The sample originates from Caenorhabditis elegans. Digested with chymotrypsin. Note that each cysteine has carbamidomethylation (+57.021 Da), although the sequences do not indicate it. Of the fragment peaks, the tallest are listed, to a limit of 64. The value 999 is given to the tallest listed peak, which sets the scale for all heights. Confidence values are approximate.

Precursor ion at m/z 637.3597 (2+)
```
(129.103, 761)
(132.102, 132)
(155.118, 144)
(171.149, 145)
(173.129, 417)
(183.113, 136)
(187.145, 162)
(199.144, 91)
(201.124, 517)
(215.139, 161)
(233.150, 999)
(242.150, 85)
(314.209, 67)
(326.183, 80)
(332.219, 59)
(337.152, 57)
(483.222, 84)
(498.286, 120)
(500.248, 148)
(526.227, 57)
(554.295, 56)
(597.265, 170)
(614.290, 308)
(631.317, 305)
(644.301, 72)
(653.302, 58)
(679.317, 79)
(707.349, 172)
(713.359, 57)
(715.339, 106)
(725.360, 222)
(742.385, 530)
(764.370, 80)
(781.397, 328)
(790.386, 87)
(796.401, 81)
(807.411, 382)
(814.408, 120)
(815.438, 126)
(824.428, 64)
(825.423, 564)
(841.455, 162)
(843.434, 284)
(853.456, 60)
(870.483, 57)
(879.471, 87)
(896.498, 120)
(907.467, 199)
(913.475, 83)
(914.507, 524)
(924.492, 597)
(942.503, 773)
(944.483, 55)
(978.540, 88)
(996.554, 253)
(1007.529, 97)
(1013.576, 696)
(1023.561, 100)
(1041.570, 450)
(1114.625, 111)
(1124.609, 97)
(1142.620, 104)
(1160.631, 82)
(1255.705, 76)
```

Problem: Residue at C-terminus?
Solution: Leucine or isoleucine [L/I].

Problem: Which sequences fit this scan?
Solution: KAGNENKTVVTL (prob. 0.99)

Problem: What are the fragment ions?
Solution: y1+ +L at 132.102, y2+ +T at 233.150, y3+ +V at 332.219, b5+ at 500.248, b6+ +N at 614.290, b7+ +K at 742.385, b8+ +T at 843.434, b9+ +V at 942.503, b10+ +V at 1041.570, b11+ +T at 1142.620, y2-H2O+ at 215.139, y3-H2O+ at 314.209, b2-NH3+ at 183.113, b5-NH3+ at 483.222, b6-NH3+ at 597.265, b7-NH3+ at 725.360, b8-H2O+ at 825.423, b9-H2O+ at 924.492, b10-H2O+ at 1023.561, b11-H2O+ at 1124.609, a8+ at 815.438, a9+ at 914.507, a10+ at 1013.576, a11+ at 1114.625, internal VV-CO at 171.149, internal TV-CO at 173.129, internal VV at 199.144, internal TV at 201.124